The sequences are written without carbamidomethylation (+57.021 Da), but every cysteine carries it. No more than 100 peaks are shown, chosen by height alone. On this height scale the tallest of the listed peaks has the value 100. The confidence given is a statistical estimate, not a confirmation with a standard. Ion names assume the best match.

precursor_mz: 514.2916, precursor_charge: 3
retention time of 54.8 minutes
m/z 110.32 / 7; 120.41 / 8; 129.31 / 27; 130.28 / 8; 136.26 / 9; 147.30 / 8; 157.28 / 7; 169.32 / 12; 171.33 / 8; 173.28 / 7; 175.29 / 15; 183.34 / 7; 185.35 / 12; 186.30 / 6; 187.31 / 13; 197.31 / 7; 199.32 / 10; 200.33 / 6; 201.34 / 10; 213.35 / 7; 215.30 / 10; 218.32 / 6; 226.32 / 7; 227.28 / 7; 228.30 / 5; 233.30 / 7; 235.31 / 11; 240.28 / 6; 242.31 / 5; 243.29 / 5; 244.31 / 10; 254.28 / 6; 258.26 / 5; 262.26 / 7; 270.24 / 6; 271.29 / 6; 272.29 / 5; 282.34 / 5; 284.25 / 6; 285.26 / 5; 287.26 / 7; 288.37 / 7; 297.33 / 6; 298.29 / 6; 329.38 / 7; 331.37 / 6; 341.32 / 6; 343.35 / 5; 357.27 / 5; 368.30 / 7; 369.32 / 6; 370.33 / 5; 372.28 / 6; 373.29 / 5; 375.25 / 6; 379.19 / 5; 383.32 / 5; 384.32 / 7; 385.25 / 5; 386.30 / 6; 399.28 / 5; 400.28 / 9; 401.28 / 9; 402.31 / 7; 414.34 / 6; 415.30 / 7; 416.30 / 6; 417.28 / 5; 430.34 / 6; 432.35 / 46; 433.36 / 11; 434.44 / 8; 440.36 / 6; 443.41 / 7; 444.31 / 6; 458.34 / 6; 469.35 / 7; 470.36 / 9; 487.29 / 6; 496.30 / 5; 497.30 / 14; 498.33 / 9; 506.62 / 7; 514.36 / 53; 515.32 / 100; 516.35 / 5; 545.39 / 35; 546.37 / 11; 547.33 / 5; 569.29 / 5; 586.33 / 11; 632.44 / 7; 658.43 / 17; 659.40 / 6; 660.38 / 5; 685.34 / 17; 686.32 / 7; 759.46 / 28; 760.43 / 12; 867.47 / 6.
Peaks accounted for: y4 (432.35), y5 (545.39), y6 (658.43), y4 iso1 (433.36), y5 iso1 (546.37), y1 (147.30), b4 (469.35), b2 (213.35), y2 (262.26), b3 (341.32), y3 (375.25), y6 iso1 (659.40)
Putative peptide: LVQQWLDILGIDK
Confidence in the match: very likely
Other contenders: none in contention
Modifications: none
Molecular formula: C72H117N17O20
Calculated monoisotopic mass: 1539.8661 Da
Precursor mass error: -8.5 ppm
Protein match: ABC transporter ATP-binding protein ModF (modF, P31060)
Location: 380-392
Protein's organism: Escherichia coli
Neutral mass: 1539.853 Da

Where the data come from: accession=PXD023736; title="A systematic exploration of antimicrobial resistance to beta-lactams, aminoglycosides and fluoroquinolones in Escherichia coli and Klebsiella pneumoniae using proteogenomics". The sample derives from Escherichia coli. Overnight Mueller-Hinton II broth cultures pelleted; lysis in deoxycholate buffer with heat and sonication, reduction, alkylation, acetone precipitation, trypsin digestion; nano-LC C18 90-min gradient, Orbitrap Fusion Lumos DDA, HCD with ion trap MS/MS. Conditions of this sample: material: cell pellet; medium: Mueller-Hinton II broth; time: overnight culture. The digest was prepared with trypsin. Spectra from Orbitrap Fusion Lumos, fragmentation method HCD. Expect fragment mass errors of up to 0.5 m/z.